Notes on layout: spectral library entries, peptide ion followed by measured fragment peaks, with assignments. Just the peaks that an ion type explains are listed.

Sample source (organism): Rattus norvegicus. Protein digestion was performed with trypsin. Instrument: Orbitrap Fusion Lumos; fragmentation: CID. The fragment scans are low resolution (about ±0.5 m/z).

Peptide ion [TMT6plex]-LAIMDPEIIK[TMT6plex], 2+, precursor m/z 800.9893
peak 343.27 I=11 = b1 | peak 376.31 I=15 = y1 | peak 527.44 I=12 = b3 | peak 658.38 I=9 = b4 | peak 773.43 I=82 = b5
peak 774.51 I=20 = b5+i | peak 791.91 I=15 = precursor-H2O^2 | peak 828.57 I=100 = y5 | peak 829.53 I=7 = y5+i | peak 943.56 I=11 = y6
peak 1074.71 I=11 = y7 | peak 1225.67 I=8 = b9 | peak 1258.77 I=8 = y9
ID confidence: near certain

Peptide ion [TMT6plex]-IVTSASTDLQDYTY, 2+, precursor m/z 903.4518
peak 561.22 I=37 = y4 | peak 672.18 I=57 = y5-NH3 | peak 689.11 I=34 = y5 | peak 701.33 I=100 = b5 | peak 788.39 I=32 = b6
peak 889.26 I=62 = b7 | peak 1004.58 I=43 = b8 | peak 1105.58 I=53 = y9 | peak 1117.68 I=30 = b9 | peak 1523.83 I=34 = b12
ID confidence: near certain

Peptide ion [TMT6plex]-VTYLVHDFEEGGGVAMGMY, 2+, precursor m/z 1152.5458
peak 667.48 I=6 = b9^2 | peak 706.54 I=7 = b4 | peak 732.13 I=9 = b10^2 | peak 789.18 I=7 = b12^2 | peak 805.57 I=17 = b5
peak 806.48 I=6 = b5+i | peak 817.74 I=49 = b13^2 | peak 867.29 I=57 = b14^2 | peak 902.85 I=100 = b15^2 | peak 942.54 I=10 = b6
peak 968.39 I=33 = b16^2 | peak 996.85 I=68 = b17^2 | peak 1057.66 I=11 = b7 | peak 1058.62 I=6 = b7+i | peak 1062.39 I=40 = b18^2
peak 1204.74 I=6 = b8 | peak 1205.69 I=5 = b8+i | peak 1247.64 I=6 = y12 | peak 1248.46 I=5 = y12+i | peak 1333.84 I=9 = b9
peak 1334.80 I=9 = b9+i | peak 1462.85 I=14 = b10 | peak 1463.83 I=11 = b10+i | peak 1499.79 I=6 = y14 | peak 1500.69 I=6 = y14+i
peak 1733.03 I=7 = b14
ID confidence: near certain